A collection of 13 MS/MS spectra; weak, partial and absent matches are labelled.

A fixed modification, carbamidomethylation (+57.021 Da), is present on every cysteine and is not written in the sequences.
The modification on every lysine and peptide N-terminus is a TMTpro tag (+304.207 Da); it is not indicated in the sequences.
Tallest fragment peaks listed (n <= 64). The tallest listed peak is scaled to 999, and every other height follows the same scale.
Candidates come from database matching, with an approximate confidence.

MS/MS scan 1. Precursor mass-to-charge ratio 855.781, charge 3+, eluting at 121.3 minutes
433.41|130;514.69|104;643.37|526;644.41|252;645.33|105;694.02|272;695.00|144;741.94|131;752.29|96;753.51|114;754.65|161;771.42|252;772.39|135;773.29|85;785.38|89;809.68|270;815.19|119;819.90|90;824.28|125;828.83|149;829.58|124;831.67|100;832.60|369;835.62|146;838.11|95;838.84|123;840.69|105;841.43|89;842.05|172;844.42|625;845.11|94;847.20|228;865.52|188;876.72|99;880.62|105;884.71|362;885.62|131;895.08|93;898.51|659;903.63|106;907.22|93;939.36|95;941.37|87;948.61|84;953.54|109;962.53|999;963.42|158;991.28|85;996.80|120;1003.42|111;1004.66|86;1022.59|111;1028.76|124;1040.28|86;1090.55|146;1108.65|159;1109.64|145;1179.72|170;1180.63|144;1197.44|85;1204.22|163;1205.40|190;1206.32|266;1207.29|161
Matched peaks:
643.37,y6
771.42,y7 +Q
884.71,y8 +I
1108.65,y10 +SH
1179.72,y11 +A
865.52,b6
694.02,b10 2+
841.43,b13 2+ +ASH
832.60,b13-H2O 2+
644.41,y6 M+1
772.39,y7 M+1
885.62,y8 M+1
1180.63,y11 M+1
Assignment: TTSSAIYMNLASHIQPGTVNR - 90%
Formula: C104[13C]7H182N30[15N]2O35S
Taxon: Homo sapiens

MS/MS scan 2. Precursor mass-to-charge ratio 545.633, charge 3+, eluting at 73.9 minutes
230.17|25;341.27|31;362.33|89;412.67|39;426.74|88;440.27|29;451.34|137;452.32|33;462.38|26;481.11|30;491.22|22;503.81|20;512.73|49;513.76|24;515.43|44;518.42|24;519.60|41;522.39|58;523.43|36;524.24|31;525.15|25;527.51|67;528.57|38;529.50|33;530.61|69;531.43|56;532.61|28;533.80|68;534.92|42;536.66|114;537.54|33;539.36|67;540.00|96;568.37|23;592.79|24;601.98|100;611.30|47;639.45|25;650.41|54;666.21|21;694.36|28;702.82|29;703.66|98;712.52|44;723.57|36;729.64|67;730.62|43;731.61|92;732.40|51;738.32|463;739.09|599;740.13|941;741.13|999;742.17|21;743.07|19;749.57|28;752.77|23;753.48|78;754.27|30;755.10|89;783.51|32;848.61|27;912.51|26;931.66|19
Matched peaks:
451.34,y1 +K
611.30,y2 +C
712.52,y3 +T
783.51,y4 +A
912.51,y5 +E
362.33,b3 2+ +FRD
426.74,b4 2+ +E
540.00,precursor-H2O 3+
Assignment: FRDEATCK - 90%
Formula: C58[13C]14H117N15[15N]4O21S
Taxon: Homo sapiens

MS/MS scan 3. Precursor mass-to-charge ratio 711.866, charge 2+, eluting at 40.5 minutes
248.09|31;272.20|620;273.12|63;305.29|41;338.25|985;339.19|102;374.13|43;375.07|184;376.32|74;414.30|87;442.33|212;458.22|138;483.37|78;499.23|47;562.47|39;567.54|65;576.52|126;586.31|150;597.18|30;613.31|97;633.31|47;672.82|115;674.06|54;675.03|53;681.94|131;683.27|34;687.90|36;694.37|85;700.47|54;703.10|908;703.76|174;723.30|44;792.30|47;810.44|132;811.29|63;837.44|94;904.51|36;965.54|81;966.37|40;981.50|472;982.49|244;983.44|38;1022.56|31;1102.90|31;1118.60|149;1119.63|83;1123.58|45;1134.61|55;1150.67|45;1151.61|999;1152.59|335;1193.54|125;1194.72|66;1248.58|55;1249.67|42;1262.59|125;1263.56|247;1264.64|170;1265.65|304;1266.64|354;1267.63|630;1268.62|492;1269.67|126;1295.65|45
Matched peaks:
272.20,y2 +PR
458.22,y4 +GE
586.31,y5 +Q
723.30,y6 +H
810.44,y7 +S
981.50,y9 +GN
442.33,b1 +H
499.23,b2 +G
613.31,b3 +N
700.47,b4 +S
837.44,b5 +H
965.54,b6 +Q
1022.56,b7 +G
1151.61,b8 +E
576.52,b8 2+
1248.58,b9 +P
683.27,b4-NH3
1134.61,b8-NH3
414.30,a1
1123.58,a8
703.10,precursor-H2O 2+
811.29,y7 M+1
966.37,b6 M+1
982.49,y9 M+1
1152.59,b8 M+1
1249.67,b9 M+1
Assignment: HGNSHQGEPR - 99%
Formula: C52[13C]7H92N20[15N]2O19
Taxon: Homo sapiens

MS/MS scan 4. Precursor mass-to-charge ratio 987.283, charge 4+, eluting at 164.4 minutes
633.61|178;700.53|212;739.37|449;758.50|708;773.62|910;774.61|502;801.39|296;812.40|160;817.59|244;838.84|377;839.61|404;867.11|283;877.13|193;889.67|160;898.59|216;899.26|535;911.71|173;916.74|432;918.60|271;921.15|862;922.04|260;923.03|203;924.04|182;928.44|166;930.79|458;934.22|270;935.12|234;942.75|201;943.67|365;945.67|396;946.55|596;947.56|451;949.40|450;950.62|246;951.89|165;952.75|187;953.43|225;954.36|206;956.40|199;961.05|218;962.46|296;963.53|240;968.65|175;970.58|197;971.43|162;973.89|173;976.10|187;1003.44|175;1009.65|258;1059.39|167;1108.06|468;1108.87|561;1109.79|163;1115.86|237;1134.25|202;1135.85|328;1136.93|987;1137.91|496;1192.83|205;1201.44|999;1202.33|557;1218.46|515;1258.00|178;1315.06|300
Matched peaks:
945.67,y13 2+
1108.06,y16 2+ +PDL
739.37,y16 3+
1136.93,y17 2+ +G
758.50,y17 3+
1201.44,y18 2+ +E
801.39,y18 3+
1258.00,y19 2+ +I
1315.06,y20 2+ +N
817.59,b5
946.55,b6 +E
1003.44,b7 +G
1135.85,b19 2+
928.44,b6-H2O
947.56,b6 M+1
Assignment: GDINIEGPSMNIEGPDLNVEGPEGGLKGPK - 90%
Formula: C153[13C]21H284N38[15N]6O56S
Taxon: Homo sapiens

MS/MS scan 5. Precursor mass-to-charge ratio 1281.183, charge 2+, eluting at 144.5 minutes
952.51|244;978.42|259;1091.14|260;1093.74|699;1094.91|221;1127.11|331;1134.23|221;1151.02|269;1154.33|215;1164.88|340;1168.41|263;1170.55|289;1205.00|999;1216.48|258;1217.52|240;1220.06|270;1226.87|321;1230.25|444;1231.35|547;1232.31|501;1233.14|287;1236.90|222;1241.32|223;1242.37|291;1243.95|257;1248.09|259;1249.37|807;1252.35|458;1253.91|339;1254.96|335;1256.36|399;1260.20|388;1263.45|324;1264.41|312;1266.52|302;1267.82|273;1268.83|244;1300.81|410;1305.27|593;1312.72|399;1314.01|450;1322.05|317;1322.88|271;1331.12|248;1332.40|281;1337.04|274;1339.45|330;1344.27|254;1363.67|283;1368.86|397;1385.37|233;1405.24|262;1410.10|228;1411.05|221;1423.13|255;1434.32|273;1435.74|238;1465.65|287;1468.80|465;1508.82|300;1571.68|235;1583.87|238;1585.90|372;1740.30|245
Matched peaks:
952.51,y6
1312.72,y9 +CTV
1468.80,y11 +GV
1583.87,y12 +D
978.42,b6
1093.74,b7 +D
1094.91,b7 M+1
Assignment: VSQFLVDGVCTVANCVGK - 90%
Formula: C99[13C]14H187N25[15N]4O33S2
Taxon: Homo sapiens

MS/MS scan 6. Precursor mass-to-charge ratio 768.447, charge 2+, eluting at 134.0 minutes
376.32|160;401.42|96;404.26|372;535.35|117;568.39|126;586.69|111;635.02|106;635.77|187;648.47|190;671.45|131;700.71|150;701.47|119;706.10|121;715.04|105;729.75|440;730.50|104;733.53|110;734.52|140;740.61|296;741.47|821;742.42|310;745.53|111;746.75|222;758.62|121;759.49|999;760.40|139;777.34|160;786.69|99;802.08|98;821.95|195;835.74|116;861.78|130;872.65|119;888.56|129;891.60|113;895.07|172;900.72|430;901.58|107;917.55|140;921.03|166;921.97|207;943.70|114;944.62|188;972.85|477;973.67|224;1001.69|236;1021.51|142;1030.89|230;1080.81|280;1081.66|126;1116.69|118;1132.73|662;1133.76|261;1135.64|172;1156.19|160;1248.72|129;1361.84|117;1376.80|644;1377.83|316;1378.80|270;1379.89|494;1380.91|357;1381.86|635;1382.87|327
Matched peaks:
401.42,y3 +LLR
888.56,y7
1001.69,y8 +L
1132.73,y9 +M
404.26,b1 +V
535.35,b2 +M
648.47,b3 +L
777.34,b4 +E
1135.64,b7 +TQE
1248.72,b8 +L
1361.84,b9 +L
376.32,a1
1133.76,y9 M+1
Assignment: VMLETQELLR - 99%
Formula: C61[13C]7H119N15[15N]2O20S
Taxon: Homo sapiens

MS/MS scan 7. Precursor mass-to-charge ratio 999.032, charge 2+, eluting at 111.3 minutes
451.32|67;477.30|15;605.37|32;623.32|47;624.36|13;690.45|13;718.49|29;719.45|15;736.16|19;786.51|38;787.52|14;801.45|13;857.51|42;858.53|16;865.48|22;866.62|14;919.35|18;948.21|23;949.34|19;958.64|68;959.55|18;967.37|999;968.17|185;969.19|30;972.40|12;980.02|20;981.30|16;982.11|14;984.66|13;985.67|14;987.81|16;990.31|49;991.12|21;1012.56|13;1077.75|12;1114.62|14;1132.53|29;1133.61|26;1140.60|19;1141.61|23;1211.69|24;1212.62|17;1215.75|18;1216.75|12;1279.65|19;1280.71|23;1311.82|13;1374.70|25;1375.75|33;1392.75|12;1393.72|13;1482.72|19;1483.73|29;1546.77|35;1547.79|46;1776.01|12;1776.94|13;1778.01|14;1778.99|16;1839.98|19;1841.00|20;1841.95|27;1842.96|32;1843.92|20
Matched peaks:
451.32,y1 +K
623.32,y3 +GD
786.51,y4 +Y
857.51,y5 +A
1132.53,y7 +FQ
718.49,b4
865.48,b5 +M(+15.99)
1012.56,b6 +F
1140.60,b7 +Q
1211.69,b8 +A
1546.77,b11 +YGD
1375.75,y9-NH3
624.36,y3 M+1
719.45,b4 M+1
787.52,y4 M+1
858.53,y5 M+1
866.62,b5 M+1
1133.61,y7 M+1
1212.62,b8 M+1
Assignment: TAQIM(+15.99)FQAYGDK - 99%
Formula: C77[13C]14H143N17[15N]4O26S
Taxon: Homo sapiens

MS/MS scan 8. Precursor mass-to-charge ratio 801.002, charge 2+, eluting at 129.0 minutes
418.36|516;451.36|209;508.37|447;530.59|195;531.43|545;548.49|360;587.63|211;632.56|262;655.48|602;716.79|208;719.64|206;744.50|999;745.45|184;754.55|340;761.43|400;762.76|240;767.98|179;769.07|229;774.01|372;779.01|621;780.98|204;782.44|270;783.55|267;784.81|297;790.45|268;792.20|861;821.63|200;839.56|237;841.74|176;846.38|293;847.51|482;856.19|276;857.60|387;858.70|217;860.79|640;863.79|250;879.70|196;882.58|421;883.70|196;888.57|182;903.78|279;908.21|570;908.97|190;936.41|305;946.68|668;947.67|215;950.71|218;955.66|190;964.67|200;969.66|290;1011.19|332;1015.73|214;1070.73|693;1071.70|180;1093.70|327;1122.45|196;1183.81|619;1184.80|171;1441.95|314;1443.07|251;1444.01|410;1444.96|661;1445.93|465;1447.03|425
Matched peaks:
451.36,y1 +K
508.37,y2 +G
655.48,y3 +F
754.55,y4 +V
882.58,y5 +Q
969.66,y6 +S
1070.73,y7 +T
1183.81,y8 +I
418.36,b1 +L
531.43,b2 +I
632.56,b3 +T
719.64,b4 +S
847.51,b5 +Q
946.68,b6 +V
1093.70,b7 +F
792.20,precursor-H2O 2+
883.70,y5 M+1
947.67,b6 M+1
1071.70,y7 M+1
1184.80,y8 M+1
Assignment: LITSQVFGK - 99%
Formula: C62[13C]14H127N13[15N]4O19
Taxon: Homo sapiens

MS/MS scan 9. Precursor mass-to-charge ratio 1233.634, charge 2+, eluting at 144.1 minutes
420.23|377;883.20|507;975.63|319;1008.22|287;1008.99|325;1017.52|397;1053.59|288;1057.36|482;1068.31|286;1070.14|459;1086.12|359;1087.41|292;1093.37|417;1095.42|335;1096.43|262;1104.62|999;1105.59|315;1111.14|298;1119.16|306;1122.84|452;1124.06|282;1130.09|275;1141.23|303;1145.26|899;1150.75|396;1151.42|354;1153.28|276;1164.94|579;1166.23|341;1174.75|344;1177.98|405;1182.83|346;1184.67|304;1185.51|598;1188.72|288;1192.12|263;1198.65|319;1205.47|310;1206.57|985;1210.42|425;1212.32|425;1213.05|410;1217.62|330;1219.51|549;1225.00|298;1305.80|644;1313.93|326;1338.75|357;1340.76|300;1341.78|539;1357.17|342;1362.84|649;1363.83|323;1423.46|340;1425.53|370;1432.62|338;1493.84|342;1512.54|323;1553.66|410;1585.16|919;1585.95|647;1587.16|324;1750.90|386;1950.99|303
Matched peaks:
420.23,y4
975.63,y10
1104.62,y11 +E
1219.51,y12 +D
1362.84,b9
1087.41,y11-NH3
1225.00,precursor-H2O 2+
1105.59,y11 M+1
1363.83,b9 M+1
Assignment: VISLQECLDEANAALDSASR - 60%; or other - 40%

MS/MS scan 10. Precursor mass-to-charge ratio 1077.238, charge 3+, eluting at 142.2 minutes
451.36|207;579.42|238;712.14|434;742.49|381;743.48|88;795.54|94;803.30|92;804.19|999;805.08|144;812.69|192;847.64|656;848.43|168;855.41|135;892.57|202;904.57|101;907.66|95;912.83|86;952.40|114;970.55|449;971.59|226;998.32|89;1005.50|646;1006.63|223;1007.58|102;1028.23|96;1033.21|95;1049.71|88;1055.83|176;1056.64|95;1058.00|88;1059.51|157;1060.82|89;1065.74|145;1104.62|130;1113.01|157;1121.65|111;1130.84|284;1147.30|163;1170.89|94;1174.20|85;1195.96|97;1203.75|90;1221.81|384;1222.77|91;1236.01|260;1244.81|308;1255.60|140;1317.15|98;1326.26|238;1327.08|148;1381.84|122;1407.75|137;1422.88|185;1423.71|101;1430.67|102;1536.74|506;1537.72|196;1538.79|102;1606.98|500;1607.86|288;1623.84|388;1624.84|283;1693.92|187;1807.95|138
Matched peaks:
451.36,y1 +K
579.42,y2 +Q
742.49,y3 +Y
970.55,y5 +DL
1422.88,y9
712.14,y9 2+
1606.98,y11 +PS
804.19,y11 2+
1693.92,y12 +S
847.64,y12 2+
1113.01,y17 2+
892.57,b6
1221.81,b9 +LSE
1407.75,b11 +GE
1536.74,b12 +E
1623.84,b13 +S
812.69,b13 2+
1807.95,b15 +PS
904.57,b15 2+
1130.84,b19 2+
1244.81,b21 2+ +DL
1326.26,b22 2+ +Y
1203.75,b9-H2O
1121.65,b19-H2O 2+
1317.15,b22-H2O 2+
1005.50,y15 2+ or b7
743.48,y3 M+1
971.59,y5 M+1
1222.77,b9 M+1
1423.71,y9 M+1
1537.72,b12 M+1
1607.86,y11 M+1
1624.84,b13 M+1
Assignment: CAVGSILSEGEESPSPELIDLYQK - 99%
Formula: C129[13C]14H231N29[15N]4O48S
Taxon: Homo sapiens

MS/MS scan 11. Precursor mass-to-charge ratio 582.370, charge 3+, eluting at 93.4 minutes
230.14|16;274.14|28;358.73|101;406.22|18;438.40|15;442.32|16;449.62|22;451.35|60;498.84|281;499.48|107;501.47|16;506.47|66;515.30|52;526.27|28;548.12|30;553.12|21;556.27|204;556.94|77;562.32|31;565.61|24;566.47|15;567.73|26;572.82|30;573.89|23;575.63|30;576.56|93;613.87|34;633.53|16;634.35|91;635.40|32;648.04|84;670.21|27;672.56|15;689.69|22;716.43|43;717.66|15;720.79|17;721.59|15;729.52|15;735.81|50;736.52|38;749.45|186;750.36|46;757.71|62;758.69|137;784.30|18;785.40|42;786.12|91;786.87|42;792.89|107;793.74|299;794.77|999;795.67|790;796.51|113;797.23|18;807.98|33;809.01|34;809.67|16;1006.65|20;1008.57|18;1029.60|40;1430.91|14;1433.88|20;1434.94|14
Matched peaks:
451.35,y1 +K
498.84,y3 2+ +LK
556.27,y4 2+ +D
613.87,y5 2+ +D
634.35,b3 +TID
749.45,b4 +D
648.04,b6 2+ +LK
576.56,precursor-H2O 3+
635.40,b3 M+1
750.36,b4 M+1
Assignment: TIDDLKK - 99%
Formula: C60[13C]21H140N12[15N]6O22
Taxon: Homo sapiens

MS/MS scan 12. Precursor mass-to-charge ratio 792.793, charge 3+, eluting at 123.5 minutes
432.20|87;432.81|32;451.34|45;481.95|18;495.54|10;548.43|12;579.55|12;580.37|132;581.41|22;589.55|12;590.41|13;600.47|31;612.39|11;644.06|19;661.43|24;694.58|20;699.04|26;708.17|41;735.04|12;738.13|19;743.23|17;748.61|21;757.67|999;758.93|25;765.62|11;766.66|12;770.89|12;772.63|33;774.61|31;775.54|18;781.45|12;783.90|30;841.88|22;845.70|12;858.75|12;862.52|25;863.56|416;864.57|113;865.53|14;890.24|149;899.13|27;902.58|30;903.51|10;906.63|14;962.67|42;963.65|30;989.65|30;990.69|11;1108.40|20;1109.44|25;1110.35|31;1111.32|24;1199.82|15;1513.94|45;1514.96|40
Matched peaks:
451.34,y1 +K
580.37,y2 +E
863.56,y5 +PSV
432.20,y5 2+
962.67,y6 +V
694.58,y10 2+
661.43,b3 +NEI
774.61,b4 +I
902.58,b5 +Q
989.65,b6 +S
600.47,b8 2+ +PI
708.17,b10 2+ +SQ
1513.94,b11 +V
757.67,b11 2+
899.13,b14 2+ +PSV
699.04,b10-H2O 2+
890.24,b14-H2O 2+
581.41,y2 M+1
775.54,b4 M+1
864.57,y5 M+1
903.51,b5 M+1
990.69,b6 M+1
1514.96,b11 M+1
Assignment: NEIIQSPISQVPSVEK - 99%
Formula: C93[13C]14H180N22[15N]4O33
Taxon: Homo sapiens

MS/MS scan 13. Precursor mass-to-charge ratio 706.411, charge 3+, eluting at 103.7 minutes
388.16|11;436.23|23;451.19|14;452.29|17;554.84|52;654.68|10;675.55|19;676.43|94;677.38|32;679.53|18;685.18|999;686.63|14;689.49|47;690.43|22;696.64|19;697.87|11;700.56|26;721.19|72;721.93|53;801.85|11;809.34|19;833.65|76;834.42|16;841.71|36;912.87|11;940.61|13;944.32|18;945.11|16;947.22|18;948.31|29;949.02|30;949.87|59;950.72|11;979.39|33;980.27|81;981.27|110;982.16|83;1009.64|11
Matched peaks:
676.43,y3 +PQK
554.84,y4 2+ +K
833.65,y9 2+
700.56,precursor-H2O 3+
677.38,y3 M+1
Assignment: M(+15.99)PEMSIKPQK - 45%; or MPEM(+15.99)SIKPQK - 45%
Taxon: Homo sapiens

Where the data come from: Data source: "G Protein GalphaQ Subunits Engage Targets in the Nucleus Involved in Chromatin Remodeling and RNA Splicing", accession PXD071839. Source organism: Homo sapiens. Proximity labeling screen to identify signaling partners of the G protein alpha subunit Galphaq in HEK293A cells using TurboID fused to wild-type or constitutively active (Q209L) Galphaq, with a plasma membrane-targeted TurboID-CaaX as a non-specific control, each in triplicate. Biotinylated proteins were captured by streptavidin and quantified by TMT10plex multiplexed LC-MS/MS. Experimental condition: strain: HEK293A; material: cells; extract: streptavidin pulldown of biotinylated proteins; multiplexed conditions: Galphaq(Q209L)-TurboID, Galphaq(wild type)-TurboID, TurboID-CaaX control. enzyme=trypsin. The measurements used Orbitrap Fusion as the mass spectrometer and CID for fragmentation. Fragment masses are of low resolution, good to about 0.5 m/z.